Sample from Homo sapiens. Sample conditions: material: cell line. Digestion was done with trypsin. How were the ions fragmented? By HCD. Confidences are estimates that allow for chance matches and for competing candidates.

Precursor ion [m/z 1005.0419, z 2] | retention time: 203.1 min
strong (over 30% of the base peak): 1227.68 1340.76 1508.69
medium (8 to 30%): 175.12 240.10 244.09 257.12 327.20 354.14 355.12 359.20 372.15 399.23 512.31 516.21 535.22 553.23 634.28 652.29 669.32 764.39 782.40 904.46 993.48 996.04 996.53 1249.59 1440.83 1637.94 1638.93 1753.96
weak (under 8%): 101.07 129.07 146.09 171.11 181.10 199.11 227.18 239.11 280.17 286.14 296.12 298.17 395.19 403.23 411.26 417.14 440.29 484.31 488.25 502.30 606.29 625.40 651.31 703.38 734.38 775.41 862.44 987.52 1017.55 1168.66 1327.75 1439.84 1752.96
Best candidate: QQDPTVLPLLEC[+57.0215]IVLDR [very high, 99%]
Theoretical neutral mass: 2008.0663 Da | Error: +1.5 ppm | Matched intensity: 65% | Bonds covered: 11 of 16 | From protein: F-box/LRR-repeat protein 12 (FBXL12, Q9NXK8) | Position in protein: 144-160 | Observed mass: 2008.069 Da
Assignments:
- 175.12: y1
- 403.23: y3
- 502.30: y4
- 775.41: y6
- 904.46: y7
- 1017.55: y8
- 1227.68: y10
- 1340.76: y11
- 1439.84: y12
- 1637.94: y14
- 1752.96: y15
- 257.12: b2
- 372.15: b3
- 669.32: b6
- 782.40: b7
- 239.11: b2-18
- 240.10: b2-17
- 354.14: b3-18
- 355.12: b3-17
- 553.23: b5-17
- 651.31: b6-18
- 652.29: b6-17
- 764.39: b7-18
- 862.44: b8-17
- 101.07: a1
- 996.04: precursor-18^2
- 996.53: precursor-17^2
- 171.11: PT-28 internal
- 181.10: PT-18 internal
- 199.11: PT internal
- 227.18: LL internal
- 244.09: QD internal
- 280.17: PTV-18 internal
- 298.17: PTV internal
- 411.26: PTVL internal
- 1638.93: y14 M+1
- 1753.96: y15 M+1